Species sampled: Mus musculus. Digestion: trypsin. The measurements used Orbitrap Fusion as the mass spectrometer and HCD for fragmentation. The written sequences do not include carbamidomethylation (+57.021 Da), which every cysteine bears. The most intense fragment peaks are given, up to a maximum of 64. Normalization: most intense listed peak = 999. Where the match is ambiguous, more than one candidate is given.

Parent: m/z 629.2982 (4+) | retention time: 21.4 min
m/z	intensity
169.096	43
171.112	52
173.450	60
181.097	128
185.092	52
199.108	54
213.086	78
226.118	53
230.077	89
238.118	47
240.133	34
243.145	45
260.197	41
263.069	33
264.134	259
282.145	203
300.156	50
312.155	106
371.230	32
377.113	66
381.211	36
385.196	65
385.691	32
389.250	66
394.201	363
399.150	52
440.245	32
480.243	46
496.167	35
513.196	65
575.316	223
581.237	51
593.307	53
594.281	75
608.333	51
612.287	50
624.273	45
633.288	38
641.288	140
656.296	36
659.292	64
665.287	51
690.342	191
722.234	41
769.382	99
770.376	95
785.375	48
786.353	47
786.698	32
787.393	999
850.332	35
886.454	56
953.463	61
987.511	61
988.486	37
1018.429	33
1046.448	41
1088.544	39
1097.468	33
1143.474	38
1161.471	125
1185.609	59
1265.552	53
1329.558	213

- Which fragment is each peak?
  169.096 internal PA, 171.112 internal PT-CO, 181.097 internal PT-H2O, 185.092 internal DP-CO, 199.108 internal PT, 213.086 internal DP, 230.077 b3, 243.145 internal NK, 263.069 internal DM[Oxidation], 282.145 internal PTT-H2O, 300.156 internal PTT, 312.155 internal PVD, 377.113 b4, 385.196 y7-H2O^2+, 385.691 y7-NH3^2+, 389.250 y3, 394.201 y7^2+, 399.150 internal PDGE, 480.243 internal PVDPA, 513.196 internal PDGEN, 575.316 y5, 581.237 b11^2+, 593.307 y11^2+, 641.288 internal PDGENK, 665.287 b13^2+, 690.342 y6, 722.234 b7, 769.382 y7-H2O, 770.376 y7-NH3, 787.393 y7, 850.332 b8, 886.454 y8, 987.511 y9, 1046.448 b10, 1088.544 y10, 1097.468 b11-CH4SO, 1143.474 b11-H2O, 1161.471 b11, 1185.609 y11, 1329.558 b13

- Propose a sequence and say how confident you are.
  1. GGDM[Oxidation]SEEKPVDPAPTTVPDGENKK, probability 99%

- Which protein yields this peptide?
  Thioredoxin-related transmembrane protein 2 (Tmx2, Q9D710), residues 270 to 293.